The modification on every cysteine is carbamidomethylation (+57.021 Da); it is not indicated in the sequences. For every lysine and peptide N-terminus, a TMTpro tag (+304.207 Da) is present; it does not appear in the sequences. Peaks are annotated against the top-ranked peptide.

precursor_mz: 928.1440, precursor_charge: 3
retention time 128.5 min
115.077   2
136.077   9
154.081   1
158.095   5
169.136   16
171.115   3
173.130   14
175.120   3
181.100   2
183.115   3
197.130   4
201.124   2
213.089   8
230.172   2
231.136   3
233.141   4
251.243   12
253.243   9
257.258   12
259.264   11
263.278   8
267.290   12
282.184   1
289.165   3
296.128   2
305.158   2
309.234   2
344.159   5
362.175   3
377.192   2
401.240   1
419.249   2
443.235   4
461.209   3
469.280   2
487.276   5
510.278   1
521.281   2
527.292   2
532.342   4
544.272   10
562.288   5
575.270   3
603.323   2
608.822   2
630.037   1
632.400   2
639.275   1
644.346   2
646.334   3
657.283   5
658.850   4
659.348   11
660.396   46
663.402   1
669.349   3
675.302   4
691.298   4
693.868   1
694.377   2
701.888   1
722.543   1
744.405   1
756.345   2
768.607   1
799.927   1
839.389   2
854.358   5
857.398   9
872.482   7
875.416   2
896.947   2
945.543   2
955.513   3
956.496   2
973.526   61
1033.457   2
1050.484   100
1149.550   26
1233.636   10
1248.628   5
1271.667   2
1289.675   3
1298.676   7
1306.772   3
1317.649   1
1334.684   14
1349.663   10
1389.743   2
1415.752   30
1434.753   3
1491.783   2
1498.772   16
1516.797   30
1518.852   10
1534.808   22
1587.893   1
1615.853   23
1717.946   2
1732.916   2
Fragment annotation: imm Y 136.077, y_1-NH3 158.095, y_1 175.120, internal VP 197.130, internal TV 201.124, y_3 289.165, internal TVTV 401.240, b_1 419.249, y_5 461.209, b_2 532.342, internal PYTVT 562.288, y_11²⁺ 575.270, a_3 632.400, b_3 660.396, y_7 691.298, y_8 854.358, b_5 872.482, y_17-NH3²⁺ 896.947, b_6-H2O 955.513, b_6-NH3 956.496, b_6 973.526, y_10-NH3 1033.457, y_10 1050.484, y_11 1149.550, b_8 1233.636, y_12 1248.628, b_9-NH3 1317.649, b_9 1334.684, y_13 1349.663, b_10-H2O 1415.752, b_11-H2O 1516.797, b_11 1534.808, b_12-H2O 1615.853, b_13 1732.916
Putative peptide: NLQPDTPYTVTVVPVYTEGDGGR (prob. 99%)
Mods: only the fixed ones | Share of listed intensity explained: 62% | Observed mass: 2781.410 Da

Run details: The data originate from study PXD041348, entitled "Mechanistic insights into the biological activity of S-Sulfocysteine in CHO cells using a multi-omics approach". Sampled organism(s): Cricetulus griseus. Conditions of this sample: run type: fraction series; strain: CHO-K1 GS; material: cells; extract: tryptic peptides, high pH reversed-phase fraction; fraction: fraction 2. Peptides were produced with trypsin as the protease. Instrument of acquisition: timsTOF Pro.